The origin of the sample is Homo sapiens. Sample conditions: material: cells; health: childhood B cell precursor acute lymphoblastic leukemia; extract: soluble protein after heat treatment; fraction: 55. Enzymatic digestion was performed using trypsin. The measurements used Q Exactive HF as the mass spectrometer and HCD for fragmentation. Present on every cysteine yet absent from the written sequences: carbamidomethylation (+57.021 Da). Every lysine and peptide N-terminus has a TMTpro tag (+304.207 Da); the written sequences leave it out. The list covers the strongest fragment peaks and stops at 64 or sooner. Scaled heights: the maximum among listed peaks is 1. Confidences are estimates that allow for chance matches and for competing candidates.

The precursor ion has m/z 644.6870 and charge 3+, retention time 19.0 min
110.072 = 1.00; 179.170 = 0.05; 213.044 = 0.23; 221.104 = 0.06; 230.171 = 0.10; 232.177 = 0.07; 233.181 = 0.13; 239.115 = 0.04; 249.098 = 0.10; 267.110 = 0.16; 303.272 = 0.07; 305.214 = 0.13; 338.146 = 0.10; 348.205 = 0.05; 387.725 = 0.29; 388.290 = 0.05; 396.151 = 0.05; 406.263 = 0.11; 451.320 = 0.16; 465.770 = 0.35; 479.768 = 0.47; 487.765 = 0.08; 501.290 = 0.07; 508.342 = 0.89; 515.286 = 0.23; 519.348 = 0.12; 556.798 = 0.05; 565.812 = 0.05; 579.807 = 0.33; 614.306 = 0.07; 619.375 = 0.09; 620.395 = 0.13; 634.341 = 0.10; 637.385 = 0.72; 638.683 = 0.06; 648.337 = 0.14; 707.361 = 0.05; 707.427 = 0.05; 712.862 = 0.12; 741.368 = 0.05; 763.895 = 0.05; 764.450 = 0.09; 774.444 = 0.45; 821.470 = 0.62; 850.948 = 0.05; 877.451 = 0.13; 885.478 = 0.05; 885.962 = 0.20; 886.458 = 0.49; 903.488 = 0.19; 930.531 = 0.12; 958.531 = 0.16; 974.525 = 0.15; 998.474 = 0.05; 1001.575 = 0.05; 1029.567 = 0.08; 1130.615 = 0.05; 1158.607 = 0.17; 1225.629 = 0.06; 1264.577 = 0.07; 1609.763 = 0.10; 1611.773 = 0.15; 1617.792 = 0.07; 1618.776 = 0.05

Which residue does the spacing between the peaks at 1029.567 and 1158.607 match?
The gap is 129.040, which matches glutamate (E), residue mass 129.043.

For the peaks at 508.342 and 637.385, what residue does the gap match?
Observed 129.043, residue mass 129.043, matched to glutamate (E).

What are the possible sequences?
1) TLTSGGHAEHEGK (very strong)

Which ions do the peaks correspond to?
110.072 immonium H, 508.342 y2, 637.385 y3, 821.470 b6, 886.458 y5-17, 479.768 b7^2, 774.444 y4, 579.807 b9^2, 387.725 y4^2, 515.286 b8^2, 903.488 y5, 1158.607 b9, 451.320 y1, 958.531 b7, 267.110 internal EH, 974.525 y6, 648.337 b10^2, 305.214 cleaved tag, 620.395 b3, 519.348 b2, 712.862 b11^2, 930.531 a7, 406.263 b1, 249.098 internal EH-18, 338.146 internal HAE, 619.375 y3-18, 764.450 b5, 1029.567 b8, 487.765 y6^2, 638.683 parent-18^3, 1225.629 y9, 1130.615 a9, 885.478 y5-18, 707.427 b4, 396.151 internal EHE, 707.361 y11^2, 763.895 y12^2, 1001.575 a8, 741.368 b12^2, 239.115 internal EH-28

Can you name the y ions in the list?
y1, y2, y3, y4, y5, y6, y9, y11 and y12.

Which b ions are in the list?
b1, b2, b3, b4, b5, b6, b7, b8, b9, b10, b11 and b12.

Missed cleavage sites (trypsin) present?
The peptide contains none.

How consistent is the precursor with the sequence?
By calculation the m/z is 644.6859, which means an error of +1.8 ppm.